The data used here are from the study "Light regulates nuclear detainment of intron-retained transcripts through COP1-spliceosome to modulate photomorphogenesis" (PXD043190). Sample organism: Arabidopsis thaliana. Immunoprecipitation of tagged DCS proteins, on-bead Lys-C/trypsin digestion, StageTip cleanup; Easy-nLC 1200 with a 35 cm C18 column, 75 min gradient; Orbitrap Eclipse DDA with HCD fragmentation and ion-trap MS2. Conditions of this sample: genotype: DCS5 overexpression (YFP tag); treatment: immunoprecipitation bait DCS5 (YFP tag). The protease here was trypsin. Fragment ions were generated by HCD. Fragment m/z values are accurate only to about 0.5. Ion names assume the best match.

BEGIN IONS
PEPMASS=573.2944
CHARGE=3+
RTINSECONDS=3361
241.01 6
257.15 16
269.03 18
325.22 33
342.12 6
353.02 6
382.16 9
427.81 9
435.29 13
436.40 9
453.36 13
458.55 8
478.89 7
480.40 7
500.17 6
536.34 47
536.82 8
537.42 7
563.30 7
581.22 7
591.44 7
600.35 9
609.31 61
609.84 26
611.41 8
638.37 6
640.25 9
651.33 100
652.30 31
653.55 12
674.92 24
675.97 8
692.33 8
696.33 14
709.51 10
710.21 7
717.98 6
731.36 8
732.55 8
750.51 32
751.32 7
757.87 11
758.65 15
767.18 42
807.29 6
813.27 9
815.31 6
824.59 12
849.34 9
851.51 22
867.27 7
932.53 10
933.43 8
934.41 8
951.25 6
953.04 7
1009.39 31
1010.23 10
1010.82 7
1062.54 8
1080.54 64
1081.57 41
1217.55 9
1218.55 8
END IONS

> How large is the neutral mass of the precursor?
Take the m/z, subtract 1.00728, multiply what remains by 3, and you get 1716.861 Da.

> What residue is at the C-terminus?
Arginine, written R.

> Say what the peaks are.
* 435.29 = y3 +FLR
* 536.34 = y4 +T
* 651.33 = y5 +D
* 750.51 = y6 +V
* 851.51 = y7 +T
* 1009.39 = y9 +GT
* 1080.54 = y10 +A
* 1217.55 = y11 +H
* 609.31 = y11++
* 674.92 = y12++ +M
* 731.36 = y13++ +I
* 767.18 = y14++ +A
* 257.15 = b3 +ANA
* 638.37 = b6 +IMH
* 1062.54 = y10-H2O
* 600.35 = y11-H2O++
* 757.87 = y14-H2O++
* 692.33 = b7-NH3
* 652.30 = y5 iso1
* 751.32 = y6 iso1
* 1010.23 = y9 iso1
* 1081.57 = y10 iso1
* 1218.55 = y11 iso1

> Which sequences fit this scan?
1. ANAIMHAGTTVDTFLR (confidence 99%)

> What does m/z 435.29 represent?
Ion y3 is the peak at m/z 435.29: the last 3 residues (FLR), charge 1+.

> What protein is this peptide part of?
26S proteasome non-ATPase regulatory subunit 1 homolog A (RPN2A, O48844), residues 381 to 396 (shared; other genes: 5).

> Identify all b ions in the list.
b3 and b6.